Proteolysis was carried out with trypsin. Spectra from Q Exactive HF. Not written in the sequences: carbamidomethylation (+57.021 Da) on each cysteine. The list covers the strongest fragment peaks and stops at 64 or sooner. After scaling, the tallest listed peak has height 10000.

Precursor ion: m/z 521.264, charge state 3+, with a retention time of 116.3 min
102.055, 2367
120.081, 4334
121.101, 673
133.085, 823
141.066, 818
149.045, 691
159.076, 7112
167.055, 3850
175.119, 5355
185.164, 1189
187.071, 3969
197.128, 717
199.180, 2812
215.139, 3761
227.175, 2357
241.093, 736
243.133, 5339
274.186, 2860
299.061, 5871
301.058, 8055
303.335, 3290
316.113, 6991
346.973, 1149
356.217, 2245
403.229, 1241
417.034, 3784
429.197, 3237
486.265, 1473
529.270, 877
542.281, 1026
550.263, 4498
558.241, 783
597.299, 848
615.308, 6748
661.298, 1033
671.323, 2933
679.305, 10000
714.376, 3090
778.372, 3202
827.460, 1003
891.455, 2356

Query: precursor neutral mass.
1560.770 Da, from (m/z − 1.00728) × 3.

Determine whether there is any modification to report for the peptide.
Yes, specifically oxidation on M10.

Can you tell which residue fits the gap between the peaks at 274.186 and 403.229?
With a residue mass of 129.043, glutamate (E) matches the gap of 129.043.

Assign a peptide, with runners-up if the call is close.
DAELLELVEM[+15.9949]EVR (confidence 99%)

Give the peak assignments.
immonium E 102.055
a2+ 159.076
y1+ 175.119
b2+ 187.071
internal-LL-CO 199.180
internal-EL-CO 215.139
internal-LL 227.175
internal-EL 243.133
y2+ 274.186
b3+ 316.113
internal-ELL 356.217
y3+ 403.229
b4+ 429.197
y4-CH4SO+ 486.265
b5+ 542.281
y4+ 550.263
y5-CH4SO+ 615.308
y5-H2O+ 661.298
b6+ 671.323
y5+ 679.305
y6-CH4SO+ 714.376
y6+ 778.372
y7-CH4SO+ 827.460
y7+ 891.455